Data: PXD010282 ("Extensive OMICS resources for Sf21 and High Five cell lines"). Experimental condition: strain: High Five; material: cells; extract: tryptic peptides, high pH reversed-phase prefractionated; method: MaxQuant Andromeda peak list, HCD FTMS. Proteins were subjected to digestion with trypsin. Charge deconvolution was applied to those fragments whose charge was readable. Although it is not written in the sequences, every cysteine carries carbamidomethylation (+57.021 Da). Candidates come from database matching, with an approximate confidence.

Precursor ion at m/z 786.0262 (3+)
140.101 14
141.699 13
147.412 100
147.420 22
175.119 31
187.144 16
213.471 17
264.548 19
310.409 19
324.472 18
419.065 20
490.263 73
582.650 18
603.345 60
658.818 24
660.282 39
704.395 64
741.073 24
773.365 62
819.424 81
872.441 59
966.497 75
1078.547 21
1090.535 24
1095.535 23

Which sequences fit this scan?
KEESGEIVCNDEFDTISLDR
Chance of being right: 0.99
Not ruled out: n/a

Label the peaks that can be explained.
175.119: y1, 490.263: y4, 603.345: y5, 704.395: y6, 819.424: y7, 966.497: y8, 1095.535: y9, 660.282: b6, 773.365: b7, 872.441: b8

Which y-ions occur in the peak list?
y1, y4, y5, y6, y7, y8 and y9.

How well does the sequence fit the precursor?
The calculated m/z equals 786.0252; accordingly, the error equals +1.3 ppm.

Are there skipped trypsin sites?
The number of missed sites is 1: after K1.

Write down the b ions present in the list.
b6, b7 and b8.